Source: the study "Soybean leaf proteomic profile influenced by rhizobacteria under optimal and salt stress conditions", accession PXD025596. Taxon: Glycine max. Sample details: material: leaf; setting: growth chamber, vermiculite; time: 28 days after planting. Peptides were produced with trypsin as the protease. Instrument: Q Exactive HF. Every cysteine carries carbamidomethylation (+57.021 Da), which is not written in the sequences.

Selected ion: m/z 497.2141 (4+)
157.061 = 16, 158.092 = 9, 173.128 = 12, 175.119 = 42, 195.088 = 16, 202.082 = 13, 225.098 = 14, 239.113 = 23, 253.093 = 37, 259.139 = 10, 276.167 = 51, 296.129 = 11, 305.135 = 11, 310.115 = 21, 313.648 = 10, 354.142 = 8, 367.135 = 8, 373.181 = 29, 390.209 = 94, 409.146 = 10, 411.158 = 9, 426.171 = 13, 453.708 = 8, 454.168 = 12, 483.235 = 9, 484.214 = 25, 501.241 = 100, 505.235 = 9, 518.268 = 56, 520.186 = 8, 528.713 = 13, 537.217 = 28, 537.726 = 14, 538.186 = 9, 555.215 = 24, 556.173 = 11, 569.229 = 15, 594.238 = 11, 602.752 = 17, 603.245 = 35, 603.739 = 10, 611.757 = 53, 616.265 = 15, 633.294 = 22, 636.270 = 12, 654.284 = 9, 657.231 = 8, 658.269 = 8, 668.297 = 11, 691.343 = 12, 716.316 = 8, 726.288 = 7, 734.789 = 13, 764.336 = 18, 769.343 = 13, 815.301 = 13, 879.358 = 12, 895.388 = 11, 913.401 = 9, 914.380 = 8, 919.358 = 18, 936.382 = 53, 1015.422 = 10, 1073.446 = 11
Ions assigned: 175.119 [y1 +R], 276.167 [y2 +T], 390.209 [y3 +N], 518.268 [y4 +Q], 633.294 [y5 +D], 764.336 [y6 +M], 879.358 [y7 +D], 936.382 [y8 +G], 1073.446 [y9 +H], 716.316 [y13^2+], 202.082 [b2 +SN], 454.168 [b4 +DH], 555.215 [b5 +T], 654.284 [b6 +V], 913.401 [b9 +SAT], 611.757 [b12^2+ +HGD], 734.789 [b14^2+ +MD], 158.092 [y1-17], 259.139 [y2-17], 373.181 [y3-17], 501.241 [y4-17], 616.265 [y5-17], 919.358 [y8-17], 528.713 [y9-17^2+], 658.269 [y12-17^2+], 538.186 [b5-17], 636.270 [b6-18], 895.388 [b9-18], 602.752 [b12-18^2+], 603.245 [b12-17^2+], 426.171 [a4], 195.088 [internal-HG], 225.098 [internal-DH-28], 239.113 [internal-HT], 253.093 [internal-DH], 310.115 [internal-HGD], 354.142 [internal-DHT], 367.135 [internal-NDH], 411.158 [internal-THGD]
Best hit: SNDHTVSATHGDMDQNTR
Match confidence: firm
Alternatives: none
PTMs: none | Calculated monoisotopic mass: 1984.8293 Da | Intensity explained: 76% | Backbone bonds with an ion: 13 of 17 | Stretches of unproven order: S1-N2, D3-H4, S7-T9